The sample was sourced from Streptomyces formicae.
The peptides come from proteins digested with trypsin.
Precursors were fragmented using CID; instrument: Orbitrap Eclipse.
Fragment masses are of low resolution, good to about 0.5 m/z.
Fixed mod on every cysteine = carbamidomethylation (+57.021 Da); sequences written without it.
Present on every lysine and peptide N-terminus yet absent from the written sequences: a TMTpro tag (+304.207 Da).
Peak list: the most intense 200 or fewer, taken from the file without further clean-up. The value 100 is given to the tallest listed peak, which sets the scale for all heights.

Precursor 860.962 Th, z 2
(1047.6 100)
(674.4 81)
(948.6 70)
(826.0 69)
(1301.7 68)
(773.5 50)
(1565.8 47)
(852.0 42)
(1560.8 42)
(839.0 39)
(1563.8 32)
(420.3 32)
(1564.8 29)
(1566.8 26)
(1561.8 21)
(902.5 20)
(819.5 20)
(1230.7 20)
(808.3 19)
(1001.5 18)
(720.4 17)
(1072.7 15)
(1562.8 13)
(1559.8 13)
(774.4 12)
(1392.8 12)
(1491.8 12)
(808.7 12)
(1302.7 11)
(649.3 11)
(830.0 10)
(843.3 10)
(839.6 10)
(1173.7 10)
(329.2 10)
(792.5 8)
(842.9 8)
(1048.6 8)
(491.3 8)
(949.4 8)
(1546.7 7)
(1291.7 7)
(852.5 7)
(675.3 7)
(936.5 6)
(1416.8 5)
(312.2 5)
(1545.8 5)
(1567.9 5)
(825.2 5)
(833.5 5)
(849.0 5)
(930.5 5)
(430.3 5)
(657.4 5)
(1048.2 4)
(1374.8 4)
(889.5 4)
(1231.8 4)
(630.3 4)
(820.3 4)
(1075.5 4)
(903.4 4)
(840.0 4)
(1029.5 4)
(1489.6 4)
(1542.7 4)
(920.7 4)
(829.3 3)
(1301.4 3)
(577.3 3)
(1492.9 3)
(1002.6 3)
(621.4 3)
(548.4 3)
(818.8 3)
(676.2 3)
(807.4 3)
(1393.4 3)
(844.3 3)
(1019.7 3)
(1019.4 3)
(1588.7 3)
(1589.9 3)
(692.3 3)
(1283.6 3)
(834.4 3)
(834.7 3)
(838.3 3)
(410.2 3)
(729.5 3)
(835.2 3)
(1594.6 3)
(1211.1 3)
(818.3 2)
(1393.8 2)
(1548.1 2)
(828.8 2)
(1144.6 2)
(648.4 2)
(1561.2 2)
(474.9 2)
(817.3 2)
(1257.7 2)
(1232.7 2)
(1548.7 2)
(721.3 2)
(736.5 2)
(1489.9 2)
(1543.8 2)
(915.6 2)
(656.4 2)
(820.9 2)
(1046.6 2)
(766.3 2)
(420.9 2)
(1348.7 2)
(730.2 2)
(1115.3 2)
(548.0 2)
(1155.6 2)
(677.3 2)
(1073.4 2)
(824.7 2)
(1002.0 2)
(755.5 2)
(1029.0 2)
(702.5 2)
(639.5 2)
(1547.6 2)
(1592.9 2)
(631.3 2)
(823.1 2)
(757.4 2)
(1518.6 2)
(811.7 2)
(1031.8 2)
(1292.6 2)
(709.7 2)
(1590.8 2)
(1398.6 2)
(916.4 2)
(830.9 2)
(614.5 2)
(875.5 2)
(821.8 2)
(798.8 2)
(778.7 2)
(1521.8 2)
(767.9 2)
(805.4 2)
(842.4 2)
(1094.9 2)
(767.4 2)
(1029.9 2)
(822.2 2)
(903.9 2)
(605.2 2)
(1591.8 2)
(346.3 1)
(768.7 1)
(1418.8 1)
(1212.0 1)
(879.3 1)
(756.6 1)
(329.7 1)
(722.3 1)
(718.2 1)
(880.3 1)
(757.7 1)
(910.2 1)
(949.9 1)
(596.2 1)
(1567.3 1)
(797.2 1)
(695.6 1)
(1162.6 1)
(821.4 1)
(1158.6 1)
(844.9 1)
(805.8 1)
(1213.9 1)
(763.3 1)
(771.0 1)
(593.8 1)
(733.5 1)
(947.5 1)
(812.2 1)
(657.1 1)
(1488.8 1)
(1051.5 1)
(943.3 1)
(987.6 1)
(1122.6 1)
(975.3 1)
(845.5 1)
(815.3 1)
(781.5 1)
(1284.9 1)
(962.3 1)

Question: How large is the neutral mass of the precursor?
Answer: It is 1719.909 Da, since (m/z − 1.00728) × 2 gives that value.

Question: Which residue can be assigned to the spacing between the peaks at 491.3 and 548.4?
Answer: The difference is 57.1, which corresponds to glycine (G), residue mass 57.0.

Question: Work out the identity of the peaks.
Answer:
312.2  y3-17
329.2  y3
420.3  b1
430.3  y4
491.3  b2
548.4  b3
577.3  y5
621.4  a4
649.3  b4
656.4  y6-18
657.4  y6-17
674.4  y6
675.3  y6 isotope
720.4  b5
721.3  b5 isotope
773.5  y7
774.4  y7 isotope
819.5  b6
820.3  b6 isotope
852.0  prec-18^2+
902.5  y8
903.4  y8 isotope
930.5  b7-18
948.6  b7
949.4  b7 isotope
1001.5  y9
1029.5  b8-18
1047.6  b8
1072.7  y10
1144.6  b9
1173.7  y11
1230.7  y12
1231.8  y12 isotope
1283.6  y13-18
1291.7  b10
1292.6  b10 isotope
1301.7  y13
1302.7  y13 isotope
1374.8  b11-18
1392.8  b11
1489.9  b12
1546.7  b13
1547.6  b13 isotope

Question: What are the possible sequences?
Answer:
- DAGTAVEVPFTPGR (confidence 99%)

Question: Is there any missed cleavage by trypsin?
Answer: Zero missed sites.